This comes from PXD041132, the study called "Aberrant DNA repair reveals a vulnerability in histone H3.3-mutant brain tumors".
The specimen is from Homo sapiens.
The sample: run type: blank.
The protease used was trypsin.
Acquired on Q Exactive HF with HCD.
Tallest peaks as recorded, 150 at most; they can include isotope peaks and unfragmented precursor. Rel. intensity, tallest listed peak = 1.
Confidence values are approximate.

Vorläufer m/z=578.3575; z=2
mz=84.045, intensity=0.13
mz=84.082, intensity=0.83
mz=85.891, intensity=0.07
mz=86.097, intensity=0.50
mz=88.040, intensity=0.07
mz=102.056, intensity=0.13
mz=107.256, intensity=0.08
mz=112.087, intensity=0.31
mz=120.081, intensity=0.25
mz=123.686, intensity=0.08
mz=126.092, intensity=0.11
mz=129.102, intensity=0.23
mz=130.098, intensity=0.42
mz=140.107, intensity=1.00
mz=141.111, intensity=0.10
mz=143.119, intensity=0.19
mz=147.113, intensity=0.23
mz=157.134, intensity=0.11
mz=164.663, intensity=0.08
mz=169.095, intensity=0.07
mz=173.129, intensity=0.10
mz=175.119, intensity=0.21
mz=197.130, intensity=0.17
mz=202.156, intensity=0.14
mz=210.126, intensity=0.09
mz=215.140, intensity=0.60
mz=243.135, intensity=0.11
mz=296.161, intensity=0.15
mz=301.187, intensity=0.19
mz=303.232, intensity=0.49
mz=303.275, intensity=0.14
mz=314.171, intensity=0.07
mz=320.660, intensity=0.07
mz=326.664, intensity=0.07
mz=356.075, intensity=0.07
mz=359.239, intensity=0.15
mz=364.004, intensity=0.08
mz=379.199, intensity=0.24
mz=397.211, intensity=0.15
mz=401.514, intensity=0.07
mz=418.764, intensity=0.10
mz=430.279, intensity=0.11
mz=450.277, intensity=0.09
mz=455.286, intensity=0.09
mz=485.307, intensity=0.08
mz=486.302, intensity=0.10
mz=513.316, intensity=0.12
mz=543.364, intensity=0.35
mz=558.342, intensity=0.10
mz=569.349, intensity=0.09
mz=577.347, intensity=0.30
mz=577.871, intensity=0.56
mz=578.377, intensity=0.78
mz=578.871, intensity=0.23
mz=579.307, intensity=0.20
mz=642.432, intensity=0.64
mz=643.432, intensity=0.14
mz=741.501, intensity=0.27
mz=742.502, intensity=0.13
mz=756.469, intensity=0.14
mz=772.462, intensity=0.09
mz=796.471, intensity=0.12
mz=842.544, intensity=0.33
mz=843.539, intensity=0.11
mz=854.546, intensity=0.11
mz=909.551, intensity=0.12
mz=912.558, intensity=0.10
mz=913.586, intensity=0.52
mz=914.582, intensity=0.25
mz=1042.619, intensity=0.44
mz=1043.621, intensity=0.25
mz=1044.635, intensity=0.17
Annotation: 175.12 = y1 +R, 359.24 = y2 +K(prop), 543.36 = y3 +K(prop), 642.43 = y4 +V, 741.50 = y5 +V, 842.54 = y6 +T, 913.59 = y7 +A, 243.14 = b2 +EI, 314.17 = b3 +A, 296.16 = b3-18, 397.21 = b4-18, 102.06 = a1, 215.14 = a2, 569.35 = precursor-18(2+), 84.05 = E-18 immonium, 86.10 = L/I immonium, 112.09 = R-17 immonium, 643.43 = y4 13C, 742.50 = y5 13C, 914.58 = y7 13C
Interpretation: EIATVVK(prop)K(prop)R, very likely
Modified residues: propionylation on K7 and propionylation on K8 | Elemental formula: C52H94N14O15 | Calculated monoisotopic mass: 1154.7023 Da | Precursor mass error: -1.6 ppm | Protein match: Aspartate aminotransferase, mitochondrial (GOT2, P00505) | Protein's organism: Homo sapiens | Order not shown by the fragments: E1-I2